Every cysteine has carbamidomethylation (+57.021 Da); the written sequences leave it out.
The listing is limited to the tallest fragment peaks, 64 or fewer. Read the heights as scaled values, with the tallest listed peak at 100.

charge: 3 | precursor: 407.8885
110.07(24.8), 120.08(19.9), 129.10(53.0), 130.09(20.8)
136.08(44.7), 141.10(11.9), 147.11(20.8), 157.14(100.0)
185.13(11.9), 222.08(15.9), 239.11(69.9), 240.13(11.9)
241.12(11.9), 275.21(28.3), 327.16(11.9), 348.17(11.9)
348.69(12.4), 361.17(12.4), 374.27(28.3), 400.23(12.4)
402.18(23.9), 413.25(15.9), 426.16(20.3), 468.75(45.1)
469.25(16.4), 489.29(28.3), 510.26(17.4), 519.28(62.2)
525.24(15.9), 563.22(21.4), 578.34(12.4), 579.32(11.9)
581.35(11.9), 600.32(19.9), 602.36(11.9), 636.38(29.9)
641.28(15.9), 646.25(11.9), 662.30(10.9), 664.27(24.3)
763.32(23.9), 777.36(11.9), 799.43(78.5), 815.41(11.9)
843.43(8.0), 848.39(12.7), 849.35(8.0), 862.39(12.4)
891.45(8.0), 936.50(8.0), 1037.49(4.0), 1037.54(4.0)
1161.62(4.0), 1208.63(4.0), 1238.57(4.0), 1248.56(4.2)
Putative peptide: AITHYFDVKK (prob. 90%)
Molecular formula: C58H88N14O15
Intensity explained: 62%
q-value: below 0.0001
Measured neutral mass: 1220.644 Da
Peak labels: 147.11: y1; 275.21: y2; 374.27: y3; 489.29: y4; 636.38: y5; 799.43: y6; 936.50: y7; 468.75: y7^2; 1037.54: y8; 519.28: y8^2; 185.13: b2; 848.39: b7; 129.10: y1-H2O; 157.14: a2; 239.11: int(TH); 402.18: int(THY); 426.16: int(YFD); 525.24: int(YFDV); 110.07: H immonium; 120.08: F immonium; 136.08: Y immonium

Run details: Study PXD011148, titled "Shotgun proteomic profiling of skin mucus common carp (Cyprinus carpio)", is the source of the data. The sample under study is from Cyprinus carpio. Recorded for this sample: material: skin mucus; treatment: Ichthyophthirius multifiliis exposure by cohabitation; time: 9 days post-exposure; group: exposed 9 days. Enzyme: trypsin. Instrument for these spectra: TripleTOF 5600.